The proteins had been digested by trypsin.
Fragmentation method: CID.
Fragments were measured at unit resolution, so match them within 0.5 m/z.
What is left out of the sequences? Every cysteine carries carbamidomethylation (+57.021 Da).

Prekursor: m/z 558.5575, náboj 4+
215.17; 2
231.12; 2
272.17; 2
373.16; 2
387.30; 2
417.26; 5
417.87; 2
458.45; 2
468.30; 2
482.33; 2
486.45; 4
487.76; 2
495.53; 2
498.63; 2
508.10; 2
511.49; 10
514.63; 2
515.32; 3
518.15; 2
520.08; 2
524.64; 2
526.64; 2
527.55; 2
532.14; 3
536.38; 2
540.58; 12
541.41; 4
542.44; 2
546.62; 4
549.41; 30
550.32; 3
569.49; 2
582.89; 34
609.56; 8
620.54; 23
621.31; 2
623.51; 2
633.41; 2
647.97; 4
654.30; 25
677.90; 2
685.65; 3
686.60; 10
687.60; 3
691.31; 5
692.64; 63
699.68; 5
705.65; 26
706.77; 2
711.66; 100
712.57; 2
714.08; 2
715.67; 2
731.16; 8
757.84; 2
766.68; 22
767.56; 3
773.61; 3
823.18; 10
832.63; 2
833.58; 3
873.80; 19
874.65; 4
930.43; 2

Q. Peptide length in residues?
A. It has 21 residues.

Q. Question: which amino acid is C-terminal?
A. Lysine, i.e. K.

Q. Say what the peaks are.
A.
* 623.51 = y5
* 833.58 = y7 +PL
* 417.26 = y7(2+)
* 609.56 = y11(2+)
* 731.16 = y13(2+) +SR
* 766.68 = y14(2+) +A
* 511.49 = y14(3+)
* 823.18 = y15(2+) +L
* 549.41 = y15(3+)
* 873.80 = y16(2+) +T
* 620.54 = y17(3+) +I
* 654.30 = y18(3+) +T
* 692.64 = y19(3+) +D
* 711.66 = y20(3+) +G
* 272.17 = b3 +VGD
* 373.16 = b4 +T
* 486.45 = b5 +I
* 705.65 = y20-18(3+)
* 468.30 = b5-18
* 582.89 = y16(3+) or b12-18(2+)

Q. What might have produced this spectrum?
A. VGDTITLASRPASEPLQGYKK (confidence 0.99)

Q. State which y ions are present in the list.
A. y5, y7, y11, y13, y14, y15, y16, y17, y18, y19 and y20.

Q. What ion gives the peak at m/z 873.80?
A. The signal at m/z 873.80 is annotated y16(2+): the last 16 residues (TLASRPASEPLQGYKK), charge 2+.